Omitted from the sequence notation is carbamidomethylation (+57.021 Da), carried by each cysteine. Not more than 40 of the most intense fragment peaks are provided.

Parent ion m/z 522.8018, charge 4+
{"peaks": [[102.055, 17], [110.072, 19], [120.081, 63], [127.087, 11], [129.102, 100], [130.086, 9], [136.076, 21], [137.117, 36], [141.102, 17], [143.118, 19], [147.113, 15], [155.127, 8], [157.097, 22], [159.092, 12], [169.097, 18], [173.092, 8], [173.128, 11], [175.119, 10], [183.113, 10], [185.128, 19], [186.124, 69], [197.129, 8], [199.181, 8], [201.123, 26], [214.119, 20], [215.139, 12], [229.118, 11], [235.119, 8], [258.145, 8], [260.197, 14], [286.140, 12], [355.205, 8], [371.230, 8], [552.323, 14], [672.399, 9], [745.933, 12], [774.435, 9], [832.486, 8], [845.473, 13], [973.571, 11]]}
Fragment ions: {"imm E": 102.055, "imm F": 120.081, "y1-H2O+": 129.102, "y1-NH3+": 130.086, "y1+": 147.113, "a2+": 186.124, "b2+": 214.119, "internal SLG": 258.145, "y2+": 260.197, "internal GVE": 286.140, "y3-H2O+": 371.230, "y13++": 672.399, "y14++": 745.933, "y7+": 774.435, "y8+": 845.473, "y9+": 973.571}
Peptide matches:
#1 NVGVEVFSLGIKAADAKELK, probability 90%
Chemical formula: C94H158N24O29
Share of listed intensity explained: 53%
Cleavages seen: 8 of 19
Protein match: Collagen alpha-1(XII) chain (COL12A1, Q99715)
Location: 266-285
Organism: Homo sapiens

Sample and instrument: Sample: Homo sapiens. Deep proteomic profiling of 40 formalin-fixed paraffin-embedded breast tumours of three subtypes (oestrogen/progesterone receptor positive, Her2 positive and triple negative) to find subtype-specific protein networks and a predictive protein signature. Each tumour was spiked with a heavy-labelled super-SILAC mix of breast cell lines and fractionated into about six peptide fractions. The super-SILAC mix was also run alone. Sample conditions: material: breast tumour tissue (FFPE) spiked with super-SILAC mix. Cleavage enzyme: trypsin. For these spectra the fragmentation method was HCD.